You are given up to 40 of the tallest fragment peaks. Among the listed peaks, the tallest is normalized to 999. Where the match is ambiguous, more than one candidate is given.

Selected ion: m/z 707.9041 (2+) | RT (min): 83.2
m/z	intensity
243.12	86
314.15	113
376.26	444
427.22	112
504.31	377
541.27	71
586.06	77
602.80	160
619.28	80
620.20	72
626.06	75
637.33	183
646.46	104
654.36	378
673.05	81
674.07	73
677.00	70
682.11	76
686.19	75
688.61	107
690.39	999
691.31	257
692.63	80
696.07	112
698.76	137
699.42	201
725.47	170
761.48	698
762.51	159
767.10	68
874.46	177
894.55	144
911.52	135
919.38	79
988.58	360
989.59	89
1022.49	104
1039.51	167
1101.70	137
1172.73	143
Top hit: NQALNIAWQK[TMT6plex]
Probability correct: 0.99
Elemental formula: C61[13C]4H104N17[15N]O17
Error: +0.4 ppm
Cleavages seen: 8 of 9
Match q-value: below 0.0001
Neutral mass: 1413.794 Da
Residues the ladder does not order: N1-Q2
Peak labels: b2 (243.12), b3 (314.15), y1 (376.26), b4 (427.22), y2 (504.31), b5 (541.27), b6-NH3 (637.33), b6 (654.36), y3 (690.39), y3 M+1 (691.31), precursor-H2O++ (698.76), b7 (725.47), y4 (761.48), y4 M+1 (762.51), y5 (874.46), b8-NH3 (894.55), b8 (911.52), y6 (988.58), y6 M+1 (989.59), b9-NH3 (1022.49), b9 (1039.51), y7 (1101.70), y8 (1172.73)

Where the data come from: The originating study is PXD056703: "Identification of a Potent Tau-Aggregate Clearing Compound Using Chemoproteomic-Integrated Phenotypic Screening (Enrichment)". Taxon: Homo sapiens. The sample: strain: SH-SY5Y; material: cell lysate; extract: streptavidin enrichment of probe-labelled proteins. Digestion protease: trypsin. Fragmentation by CID; spectra measured on Orbitrap Fusion Lumos. MS2 resolution: low (0.5 m/z tolerance).